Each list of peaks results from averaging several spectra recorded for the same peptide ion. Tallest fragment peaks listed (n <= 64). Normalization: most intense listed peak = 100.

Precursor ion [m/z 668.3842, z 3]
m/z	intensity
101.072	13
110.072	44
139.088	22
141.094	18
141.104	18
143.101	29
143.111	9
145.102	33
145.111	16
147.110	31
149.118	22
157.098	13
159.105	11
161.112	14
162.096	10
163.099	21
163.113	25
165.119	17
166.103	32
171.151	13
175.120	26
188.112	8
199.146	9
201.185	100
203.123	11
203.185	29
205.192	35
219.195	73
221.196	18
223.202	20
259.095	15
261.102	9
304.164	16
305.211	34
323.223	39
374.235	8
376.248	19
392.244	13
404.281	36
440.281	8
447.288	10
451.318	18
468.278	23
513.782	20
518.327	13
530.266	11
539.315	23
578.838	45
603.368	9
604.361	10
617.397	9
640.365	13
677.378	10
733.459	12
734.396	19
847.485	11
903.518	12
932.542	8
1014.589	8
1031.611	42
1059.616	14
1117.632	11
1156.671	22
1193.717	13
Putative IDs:
* [+304.2054]-VTGN[+0.9840]GLPPK[+304.2054]PEER: 0.99
Matched intensity: 18%; Source protein: Cell division protein FtsN (ftsN, P29131); Taxon: Escherichia coli; Residues the ladder does not order: T2-N4, P8-K9, P10-E11
Fragment assignments: {"175.120": "y1", "304.164": "y2", "305.211": "cleaved tag", "404.281": "b1", "530.266": "y4", "578.838": "y7++", "677.378": "b4", "734.396": "b5", "847.485": "b6", "1059.616": "y6", "1156.671": "y7"}

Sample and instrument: Organism(s): Escherichia coli. Peptides were fragmented with HCD.